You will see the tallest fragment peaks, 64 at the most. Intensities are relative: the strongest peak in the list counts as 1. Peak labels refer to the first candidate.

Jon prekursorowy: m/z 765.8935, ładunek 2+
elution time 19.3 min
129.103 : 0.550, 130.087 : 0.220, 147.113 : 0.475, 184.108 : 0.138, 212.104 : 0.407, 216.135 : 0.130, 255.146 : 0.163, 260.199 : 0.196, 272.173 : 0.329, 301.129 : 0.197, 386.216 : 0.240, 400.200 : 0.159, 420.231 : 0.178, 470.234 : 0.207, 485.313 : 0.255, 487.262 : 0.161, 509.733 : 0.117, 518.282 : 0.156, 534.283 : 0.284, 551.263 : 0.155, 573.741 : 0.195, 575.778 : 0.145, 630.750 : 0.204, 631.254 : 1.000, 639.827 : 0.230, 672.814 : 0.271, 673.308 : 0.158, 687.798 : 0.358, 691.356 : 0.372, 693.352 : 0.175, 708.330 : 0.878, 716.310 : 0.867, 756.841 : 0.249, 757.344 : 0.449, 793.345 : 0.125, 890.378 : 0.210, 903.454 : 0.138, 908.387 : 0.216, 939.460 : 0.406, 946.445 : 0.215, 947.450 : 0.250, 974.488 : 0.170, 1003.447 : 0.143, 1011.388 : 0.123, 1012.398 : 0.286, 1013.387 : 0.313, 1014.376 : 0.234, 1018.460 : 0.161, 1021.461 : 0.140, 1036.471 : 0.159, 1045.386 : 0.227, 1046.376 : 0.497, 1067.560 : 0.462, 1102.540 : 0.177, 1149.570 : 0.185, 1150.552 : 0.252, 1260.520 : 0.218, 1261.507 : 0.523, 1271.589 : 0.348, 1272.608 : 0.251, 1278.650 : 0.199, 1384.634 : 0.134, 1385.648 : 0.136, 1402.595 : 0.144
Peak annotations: 147.113 = y1 | 260.199 = y2 | 518.282 = y4 | 1271.589 = b11 | 129.103 = y1-18 | 130.087 = y1-17
Proposed sequence: RNLAENVSEEELK 90%
Monoisotopic mass: 1529.7686 Da
Mass error: +2.5 ppm
Order not fixed by the main ion series: R1-E9

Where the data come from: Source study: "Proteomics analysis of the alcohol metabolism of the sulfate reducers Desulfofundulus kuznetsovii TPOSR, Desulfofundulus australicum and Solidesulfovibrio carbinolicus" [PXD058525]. Experimental condition: material: cells; genotype: wild type; treatment: electron donor: methanol; dose: 20 mM; medium: sulfate basal medium with cobalt and vitamin B12; time: mid-exponential phase. Digest: trypsin. Fragmentation by HCD; spectra measured on Orbitrap Exploris 480.